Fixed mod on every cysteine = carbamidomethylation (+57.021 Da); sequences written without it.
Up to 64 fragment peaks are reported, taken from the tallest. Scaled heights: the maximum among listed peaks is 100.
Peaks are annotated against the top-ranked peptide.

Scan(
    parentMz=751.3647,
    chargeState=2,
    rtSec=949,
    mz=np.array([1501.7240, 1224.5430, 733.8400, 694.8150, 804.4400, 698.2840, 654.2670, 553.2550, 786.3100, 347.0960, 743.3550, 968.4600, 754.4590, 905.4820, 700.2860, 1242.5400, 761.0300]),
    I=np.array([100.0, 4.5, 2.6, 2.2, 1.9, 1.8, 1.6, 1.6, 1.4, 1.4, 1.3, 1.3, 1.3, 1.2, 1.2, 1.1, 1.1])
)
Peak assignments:
y13++ 694.8150
b6+ 698.2840
y8+ 804.4400
y9+ 905.4820
b12-H2O+ 1224.5430
b12+ 1242.5400
What it could be:
- LDCAHTASGISELK (high)
Modified residues: only the fixed ones
Molecular formula: C62H104N18O23S
Calculated mass: 1500.7242 Da
Mass error: -6.3 ppm
Cleavages seen: 4 of 13
Protein: FAD dependent oxidoreductase domain-containing protein (PDIGIT_LOCUS2574, A0A9W4U5C1)
Position in protein: 95-108
Precursor neutral mass: 1500.715 Da

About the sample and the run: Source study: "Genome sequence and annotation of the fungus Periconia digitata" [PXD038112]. The sample derives from Periconia digitata. The sample: strain: Y3 (CNCM I-4278); material: mycelium. Protein cleavage by trypsin. MS instrument: timsTOF Pro.